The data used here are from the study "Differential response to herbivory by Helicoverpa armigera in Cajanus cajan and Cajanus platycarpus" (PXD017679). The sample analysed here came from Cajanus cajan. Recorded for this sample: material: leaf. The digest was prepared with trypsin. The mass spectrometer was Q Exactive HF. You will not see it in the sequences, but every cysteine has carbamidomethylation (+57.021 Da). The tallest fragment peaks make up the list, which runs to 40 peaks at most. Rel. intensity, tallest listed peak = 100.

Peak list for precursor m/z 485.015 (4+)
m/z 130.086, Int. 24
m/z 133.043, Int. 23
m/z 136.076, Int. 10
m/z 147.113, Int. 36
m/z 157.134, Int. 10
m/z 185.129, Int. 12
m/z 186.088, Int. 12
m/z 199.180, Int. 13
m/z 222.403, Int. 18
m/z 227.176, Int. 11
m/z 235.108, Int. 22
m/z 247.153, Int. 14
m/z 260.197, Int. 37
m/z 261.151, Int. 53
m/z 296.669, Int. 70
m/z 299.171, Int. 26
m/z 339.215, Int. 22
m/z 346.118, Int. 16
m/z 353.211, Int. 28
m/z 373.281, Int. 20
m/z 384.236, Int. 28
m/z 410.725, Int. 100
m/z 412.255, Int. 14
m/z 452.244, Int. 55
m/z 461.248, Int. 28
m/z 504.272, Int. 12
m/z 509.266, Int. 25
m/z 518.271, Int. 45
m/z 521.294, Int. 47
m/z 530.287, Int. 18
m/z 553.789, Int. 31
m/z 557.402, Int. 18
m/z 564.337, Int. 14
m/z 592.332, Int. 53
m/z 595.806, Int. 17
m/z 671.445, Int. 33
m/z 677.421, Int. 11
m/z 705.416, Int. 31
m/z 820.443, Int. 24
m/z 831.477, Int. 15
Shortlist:
#1 RVQHAIDTNACNALLLK: 99%
Elemental formula: C82H141N27O25S
Calculated mass: 1936.0313 Da
Intensity explained: 89%
Backbone bonds with an ion: 13 of 16
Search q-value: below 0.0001
From protein: phosphopyruvate hydratase (KK1_010181, A0A151TV65)
Matched peaks:
m/z 130.086, Int. 24 y1-NH3+
m/z 133.043, Int. 23 imm. C(cam)
m/z 136.076, Int. 10 ?
m/z 147.113, Int. 36 y1+
m/z 157.134, Int. 10 int. AI-CO
m/z 185.129, Int. 12 int. AI
m/z 186.088, Int. 12 int. NA
m/z 199.180, Int. 13 int. LL-CO
m/z 222.403, Int. 18 ?
m/z 227.176, Int. 11 int. LL
m/z 235.108, Int. 22 ?
m/z 247.153, Int. 14 ?
m/z 260.197, Int. 37 y2+
m/z 261.151, Int. 53 b4++
m/z 296.669, Int. 70 b5++
m/z 299.171, Int. 26 int. NAL
m/z 339.215, Int. 22 ?
m/z 346.118, Int. 16 int. NAC
m/z 353.211, Int. 28 b6++
m/z 373.281, Int. 20 y3+
m/z 384.236, Int. 28 b3+
m/z 410.725, Int. 100 b7++
m/z 412.255, Int. 14 int. NALL
m/z 452.244, Int. 55 b8-H2O++
m/z 461.248, Int. 28 b8++
m/z 504.272, Int. 12 b4-NH3+
m/z 509.266, Int. 25 b9-H2O++
m/z 518.271, Int. 45 b9++
m/z 521.294, Int. 47 b4+
m/z 530.287, Int. 18 ?
m/z 553.789, Int. 31 b10++
m/z 557.402, Int. 18 y5+
m/z 564.337, Int. 14 a5+
m/z 592.332, Int. 53 b5+
m/z 595.806, Int. 17 ?
m/z 671.445, Int. 33 y6+
m/z 677.421, Int. 11 a6+
m/z 705.416, Int. 31 b6+
m/z 820.443, Int. 24 b7+
m/z 831.477, Int. 15 y7+